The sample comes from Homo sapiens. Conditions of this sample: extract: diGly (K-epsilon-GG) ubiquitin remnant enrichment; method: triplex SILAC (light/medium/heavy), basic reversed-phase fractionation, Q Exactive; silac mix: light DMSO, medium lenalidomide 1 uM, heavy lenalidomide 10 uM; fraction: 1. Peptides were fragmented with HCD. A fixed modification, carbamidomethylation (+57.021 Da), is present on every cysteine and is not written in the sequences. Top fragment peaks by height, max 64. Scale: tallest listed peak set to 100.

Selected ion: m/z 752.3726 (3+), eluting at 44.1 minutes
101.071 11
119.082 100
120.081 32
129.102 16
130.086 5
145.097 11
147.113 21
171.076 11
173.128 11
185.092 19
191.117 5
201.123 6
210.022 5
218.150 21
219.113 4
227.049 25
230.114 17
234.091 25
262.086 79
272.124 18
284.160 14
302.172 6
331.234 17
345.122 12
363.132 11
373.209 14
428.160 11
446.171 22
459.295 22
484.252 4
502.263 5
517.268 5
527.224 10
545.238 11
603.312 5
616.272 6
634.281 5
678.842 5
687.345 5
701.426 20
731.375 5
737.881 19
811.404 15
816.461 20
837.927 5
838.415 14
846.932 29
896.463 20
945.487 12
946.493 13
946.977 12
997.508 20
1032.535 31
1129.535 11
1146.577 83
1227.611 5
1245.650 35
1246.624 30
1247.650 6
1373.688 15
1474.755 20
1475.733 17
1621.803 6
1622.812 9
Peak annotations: y(3) = 331.234, y(11) = 1146.577, y(12) = 1245.650, y(13) = 1373.688, y(13)(2+) = 687.345, y(14) = 1474.755, y(14)(2+) = 737.881, y(15) = 1621.803, y(15)(2+) = 811.404, y(16)(2+) = 846.932, y(17)(2+) = 896.463, y(18)(2+) = 946.977, y(19)(2+) = 997.508, b(2) = 262.086, b(3) = 363.132, b(6) = 634.281, y(13)-NH3(2+) = 678.842, y(16)-H2O(2+) = 837.927, y(16)-NH3(2+) = 838.415, b(3)-H2O = 345.122, b(4)-H2O = 446.171, b(5)-H2O = 545.238, b(6)-H2O = 616.272, a(2) = 234.091, Q immonium = 101.071, F immonium = 120.081, y(15) isotope = 1622.812
Assignment: TCTTVAFTQVN(+0.98)SEDKGALAKL - high
Elemental formula: C96H159N25O35S
Calculated monoisotopic mass: 2254.1151 Da
Cleavages seen: 10 of 20
Source protein: Large ribosomal subunit protein eL8 (RPL7A, P62424)
Residues: 198-218
Organism: Homo sapiens
Order not fixed by the main ion series: T1-C2, N11-L18, A19-L21